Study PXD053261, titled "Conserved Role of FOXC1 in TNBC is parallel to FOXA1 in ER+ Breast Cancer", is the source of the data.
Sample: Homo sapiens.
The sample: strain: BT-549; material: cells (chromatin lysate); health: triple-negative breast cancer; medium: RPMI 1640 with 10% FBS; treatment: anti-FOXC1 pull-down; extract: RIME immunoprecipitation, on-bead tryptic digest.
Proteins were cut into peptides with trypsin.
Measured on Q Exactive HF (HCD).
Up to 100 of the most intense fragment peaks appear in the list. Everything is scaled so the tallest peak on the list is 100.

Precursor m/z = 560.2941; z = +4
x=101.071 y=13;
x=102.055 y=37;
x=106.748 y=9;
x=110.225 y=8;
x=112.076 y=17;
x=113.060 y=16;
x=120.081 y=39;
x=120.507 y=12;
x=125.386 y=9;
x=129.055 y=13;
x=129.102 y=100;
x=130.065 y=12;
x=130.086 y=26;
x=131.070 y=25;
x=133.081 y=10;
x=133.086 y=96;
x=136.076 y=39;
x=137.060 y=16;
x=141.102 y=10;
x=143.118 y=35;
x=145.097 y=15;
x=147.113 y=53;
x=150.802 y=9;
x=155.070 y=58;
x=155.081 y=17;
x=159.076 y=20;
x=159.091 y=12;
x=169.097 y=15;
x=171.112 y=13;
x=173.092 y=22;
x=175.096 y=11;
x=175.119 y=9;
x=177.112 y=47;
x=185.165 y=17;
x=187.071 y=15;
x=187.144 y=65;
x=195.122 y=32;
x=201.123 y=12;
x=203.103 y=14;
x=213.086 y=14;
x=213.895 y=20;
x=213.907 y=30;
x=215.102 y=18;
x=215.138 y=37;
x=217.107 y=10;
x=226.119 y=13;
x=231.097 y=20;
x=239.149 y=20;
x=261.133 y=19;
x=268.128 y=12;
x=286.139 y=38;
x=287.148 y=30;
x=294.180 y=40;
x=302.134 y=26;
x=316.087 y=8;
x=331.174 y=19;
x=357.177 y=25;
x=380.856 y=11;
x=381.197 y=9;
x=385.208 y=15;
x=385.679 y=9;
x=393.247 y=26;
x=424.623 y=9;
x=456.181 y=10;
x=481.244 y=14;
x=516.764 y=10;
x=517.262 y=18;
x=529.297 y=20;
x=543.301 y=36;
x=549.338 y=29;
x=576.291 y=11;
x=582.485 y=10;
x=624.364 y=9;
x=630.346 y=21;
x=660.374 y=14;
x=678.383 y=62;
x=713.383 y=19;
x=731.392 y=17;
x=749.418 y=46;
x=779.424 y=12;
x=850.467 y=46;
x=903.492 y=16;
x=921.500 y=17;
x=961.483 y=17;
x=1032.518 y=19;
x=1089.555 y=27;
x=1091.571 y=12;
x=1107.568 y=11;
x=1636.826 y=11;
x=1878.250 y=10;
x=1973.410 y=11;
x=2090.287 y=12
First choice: TLKGETTTEAVDAATAEK[+27.9949]VFK
Assignment confidence: fairly confident
Competing matches: none close
Elemental formula: C97H160N24O36
Monoisotopic mass: 2237.1427 Da
Precursor mass error: +2.0 ppm
Cleavages seen: 15 of 20
Organism: Streptococcus sp.
Observed mass: 2237.147 Da
Fragment annotation:
147.113  y1
294.180  y2
393.247  y3
549.338  y4
678.383  y5
749.418  y6
850.467  y7
921.500  y8
1107.568  y10
215.138  b2
529.297  b5
630.346  b6
731.392  b7
961.483  b9
481.244  b9++
1032.518  b10
516.764  b10++
129.102  y1-H2O
130.086  y1-NH3
660.374  y5-H2O
903.492  y8-H2O
1089.555  y10-H2O
713.383  b7-H2O
187.144  a2
286.139  int. AVD
302.134  int. TEA
357.177  int. AEK[+27.9949]
385.208  int. EK[+27.9949]V
102.055  imm(E)
120.081  imm(F)